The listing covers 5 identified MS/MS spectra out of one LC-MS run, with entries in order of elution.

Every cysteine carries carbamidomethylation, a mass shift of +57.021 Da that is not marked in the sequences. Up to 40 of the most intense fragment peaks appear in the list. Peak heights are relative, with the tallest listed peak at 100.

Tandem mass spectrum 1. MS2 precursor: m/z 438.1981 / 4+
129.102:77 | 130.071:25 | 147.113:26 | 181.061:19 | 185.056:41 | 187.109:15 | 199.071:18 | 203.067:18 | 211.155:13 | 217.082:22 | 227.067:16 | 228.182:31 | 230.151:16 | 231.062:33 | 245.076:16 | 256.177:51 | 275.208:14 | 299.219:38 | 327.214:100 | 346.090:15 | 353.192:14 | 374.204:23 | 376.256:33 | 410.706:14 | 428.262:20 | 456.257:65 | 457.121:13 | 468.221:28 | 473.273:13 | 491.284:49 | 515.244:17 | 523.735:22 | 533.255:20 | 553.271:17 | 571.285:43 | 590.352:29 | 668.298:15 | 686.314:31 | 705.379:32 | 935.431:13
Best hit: RVAEDDEDDDVDTKK, confident, 99%
Assignments:
327.214 b3
129.102 y1-H2O
456.257 b4
256.177 b2
491.284 y4
571.285 b5
299.219 a3
231.062 int(DD)
376.256 y3
705.379 y6
686.314 b6
228.182 a2
590.352 y5
468.221 y8^2
147.113 y1
523.735 y9-H2O^2
217.082 int(DT)
428.262 a4
203.067 int(DD-CO)
199.071 int(DT-H2O)
553.271 b5-H2O
245.076 int(ED)
227.067 int(ED-H2O)
230.151 int(TK)
668.298 b6-H2O
346.090 int(DDD)
410.706 y7^2
353.192 y6^2
275.208 y2
935.431 y8
473.273 y4-H2O

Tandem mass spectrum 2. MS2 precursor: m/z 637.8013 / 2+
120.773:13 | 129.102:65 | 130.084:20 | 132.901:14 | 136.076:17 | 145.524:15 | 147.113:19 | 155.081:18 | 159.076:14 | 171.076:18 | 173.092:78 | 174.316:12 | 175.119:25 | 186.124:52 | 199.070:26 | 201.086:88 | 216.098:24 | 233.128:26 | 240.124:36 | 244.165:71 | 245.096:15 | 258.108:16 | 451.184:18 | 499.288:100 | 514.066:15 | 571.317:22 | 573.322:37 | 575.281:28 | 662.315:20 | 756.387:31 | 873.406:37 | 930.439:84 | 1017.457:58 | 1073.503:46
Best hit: ASVSGPNSPSESR, confident, 99%
Assignments:
930.439 y9
1017.457 y10
873.406 y8
575.281 y5
175.119 y1
662.315 y6
159.076 b2

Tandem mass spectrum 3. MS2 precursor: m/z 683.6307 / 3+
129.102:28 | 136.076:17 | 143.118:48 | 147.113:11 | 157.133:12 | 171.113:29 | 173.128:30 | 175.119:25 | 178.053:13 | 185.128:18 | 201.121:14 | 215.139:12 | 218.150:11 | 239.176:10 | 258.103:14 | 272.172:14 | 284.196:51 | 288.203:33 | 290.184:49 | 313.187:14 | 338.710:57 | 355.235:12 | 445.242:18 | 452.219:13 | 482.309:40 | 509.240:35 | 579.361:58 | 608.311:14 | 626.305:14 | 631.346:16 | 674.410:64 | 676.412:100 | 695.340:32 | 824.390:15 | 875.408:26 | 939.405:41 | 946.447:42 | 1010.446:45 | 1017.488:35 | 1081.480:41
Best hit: GDQPGASGDNDDDEPPPLPR, fairly confident, 90%
Assignments:
676.412 y6
579.361 y5
338.710 y6^2
290.184 y5^2
482.309 y4
175.119 y1
272.172 y2

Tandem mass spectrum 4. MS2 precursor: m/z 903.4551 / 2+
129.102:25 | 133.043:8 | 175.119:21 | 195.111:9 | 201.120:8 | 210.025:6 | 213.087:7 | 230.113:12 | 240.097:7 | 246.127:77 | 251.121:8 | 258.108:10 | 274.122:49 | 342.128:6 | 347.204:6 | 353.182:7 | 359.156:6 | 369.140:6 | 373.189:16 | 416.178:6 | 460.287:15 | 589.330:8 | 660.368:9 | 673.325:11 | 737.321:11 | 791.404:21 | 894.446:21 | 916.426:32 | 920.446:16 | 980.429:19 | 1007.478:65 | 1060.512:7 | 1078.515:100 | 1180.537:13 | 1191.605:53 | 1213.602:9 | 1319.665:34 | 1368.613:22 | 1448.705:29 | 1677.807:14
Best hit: KTQEQLASEMAELTAR, confident, 99%
Assignments:
1078.515 y10
1007.478 y9
1191.605 y11
1319.665 y12
1448.705 y13
175.119 y1
791.404 y7
894.446 precursor-H2O^2
920.446 y8
460.287 y4
1677.807 y15
230.113 int(TQ)
258.108 int(QE)
660.368 y6
589.330 y5
240.097 int(QE-H2O)
1060.512 y10-H2O
359.156 int(TQE)
347.204 y3

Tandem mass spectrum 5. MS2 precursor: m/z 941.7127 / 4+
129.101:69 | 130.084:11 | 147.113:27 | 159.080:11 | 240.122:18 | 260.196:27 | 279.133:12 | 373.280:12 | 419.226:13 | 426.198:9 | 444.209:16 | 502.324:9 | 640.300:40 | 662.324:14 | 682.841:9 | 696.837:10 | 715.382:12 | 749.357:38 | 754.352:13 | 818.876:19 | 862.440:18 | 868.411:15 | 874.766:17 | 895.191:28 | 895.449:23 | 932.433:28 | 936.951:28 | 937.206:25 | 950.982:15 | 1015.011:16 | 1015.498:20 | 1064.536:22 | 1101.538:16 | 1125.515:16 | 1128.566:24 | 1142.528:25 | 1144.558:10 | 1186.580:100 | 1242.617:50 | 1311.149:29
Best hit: GEKEQQEAIEHIDEVQNEIDRLNEQASEEILK, fairly confident, 90%
Assignments:
1186.580 y20^2
129.101 y1-H2O
640.300 b11^2
895.191 y30^4
932.433 b16^2
147.113 y1
260.196 y2
1142.528 b10
937.206 precursor-H2O^4
895.449 y30^4 isotope
1064.536 y18^2
818.876 b14^2
874.766 y22^3
1125.515 b10-NH3
444.209 b4
1015.011 y17^2
950.982 y16^2
868.411 b15^2
754.352 b13^2
715.382 y12^2
373.280 y3
130.084 y1-NH3
696.837 b12^2
426.198 b4-H2O
502.324 y4

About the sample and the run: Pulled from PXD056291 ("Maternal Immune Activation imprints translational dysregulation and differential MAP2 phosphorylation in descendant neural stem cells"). Source species: Mus musculus. Neural stem cells were derived from mouse fetuses of dams treated with Poly I:C (maternal immune stimulation) or saline. Cells were compared as undifferentiated NSCs and after 7 days of differentiation by proteomics and phosphoproteomics, to find protein and phosphorylation changes, notably in MAP proteins. Sample details: material: neural stem cell line from fetal forebrain. Digested with trypsin. Instrument | Q Exactive.